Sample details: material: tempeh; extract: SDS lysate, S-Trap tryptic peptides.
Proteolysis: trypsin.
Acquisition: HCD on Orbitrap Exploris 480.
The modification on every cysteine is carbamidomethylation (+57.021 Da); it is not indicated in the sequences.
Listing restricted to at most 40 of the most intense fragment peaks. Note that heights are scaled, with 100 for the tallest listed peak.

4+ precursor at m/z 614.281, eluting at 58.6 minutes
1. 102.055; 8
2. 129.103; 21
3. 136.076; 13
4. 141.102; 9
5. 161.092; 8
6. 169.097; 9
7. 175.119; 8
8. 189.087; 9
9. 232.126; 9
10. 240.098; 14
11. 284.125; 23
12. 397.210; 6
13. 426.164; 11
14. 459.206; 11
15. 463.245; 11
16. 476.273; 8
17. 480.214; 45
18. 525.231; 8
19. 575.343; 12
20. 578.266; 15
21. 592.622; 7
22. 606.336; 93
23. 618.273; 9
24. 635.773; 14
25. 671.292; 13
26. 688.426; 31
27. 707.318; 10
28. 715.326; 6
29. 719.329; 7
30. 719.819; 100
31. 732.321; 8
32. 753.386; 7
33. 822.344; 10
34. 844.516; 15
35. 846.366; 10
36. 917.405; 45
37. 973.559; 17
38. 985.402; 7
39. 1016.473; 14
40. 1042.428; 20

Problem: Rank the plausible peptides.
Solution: TSDAKDPMAVPADLGYDEN(deam)CKR [98%]

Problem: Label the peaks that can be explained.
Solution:
mz,ion
102.06,imm(E)
136.08,imm(Y)
141.10,internal PA-CO
161.09,a2
169.10,internal PA
175.12,y1
189.09,b2
232.13,y3++
284.13,internal PAD
397.21,internal PADL
459.21,b9++
463.25,y3
480.21,y12+++
618.27,b6
635.77,y10++
671.29,y11++
707.32,y5
715.33,b7
719.82,y12++
822.34,y6
846.37,b8
917.41,b9
985.40,y7
1016.47,b10
1042.43,y8

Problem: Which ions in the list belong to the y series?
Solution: y1, y3, y5, y6, y7, y8, y10, y11 and y12.

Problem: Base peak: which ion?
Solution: That's y12++ at m/z 719.819, in other words the last 12 residues (PADLGYDENCKR), charge 2+.

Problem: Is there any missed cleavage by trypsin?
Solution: Yes, 2; the enzyme did not cut after K5 and K21.